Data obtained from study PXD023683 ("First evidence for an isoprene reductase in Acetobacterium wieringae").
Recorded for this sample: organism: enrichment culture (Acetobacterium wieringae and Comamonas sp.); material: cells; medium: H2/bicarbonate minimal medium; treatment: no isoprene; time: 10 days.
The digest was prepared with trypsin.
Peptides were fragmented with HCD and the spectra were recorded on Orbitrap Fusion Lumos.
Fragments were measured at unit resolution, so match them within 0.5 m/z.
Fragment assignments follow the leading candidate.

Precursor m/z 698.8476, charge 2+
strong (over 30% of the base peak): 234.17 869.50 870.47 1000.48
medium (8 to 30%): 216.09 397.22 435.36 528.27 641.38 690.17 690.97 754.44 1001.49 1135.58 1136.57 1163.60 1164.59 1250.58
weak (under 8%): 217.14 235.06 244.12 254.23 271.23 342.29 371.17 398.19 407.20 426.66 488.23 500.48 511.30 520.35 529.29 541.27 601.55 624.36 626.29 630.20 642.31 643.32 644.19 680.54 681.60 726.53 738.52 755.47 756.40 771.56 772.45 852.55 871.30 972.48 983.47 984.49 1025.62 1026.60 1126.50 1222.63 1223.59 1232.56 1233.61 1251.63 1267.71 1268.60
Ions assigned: 234.17 = y2; 397.22 = y3; 643.32 = y5; 756.40 = y6; 869.50 = y7; 1126.50 = y9; 271.23 = b2; 641.38 = b5; 754.44 = b6; 1000.48 = b8; 1163.60 = b9; 1250.58 = b10; 216.09 = y2-H2O; 626.29 = y5-NH3; 254.23 = b2-NH3; 624.36 = b5-NH3; 983.47 = b8-NH3; 1232.56 = b10-H2O; 371.17 = a3; 972.48 = a8; 1135.58 = a9; 1222.63 = a10; 435.36 = y7^2 or b7^2; 528.27 = y4 or b4; 690.17 = precursor-H2O^2; 398.19 = y3 isotope; 642.31 = b5 isotope; 644.19 = y5 isotope; 755.47 = b6 isotope; 870.47 = y7 isotope; 984.49 = b8-NH3 isotope; 1001.49 = b8 isotope; 1164.59 = b9 isotope; 1251.63 = b10 isotope
Assignment: NRQELLDMYSK - 99%
PTMs: none
Elemental formula: C59H97N17O20S
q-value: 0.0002
Observed mass: 1395.681 Da
Stretches of unproven order: N1-R2, Q3-E4, D7-M8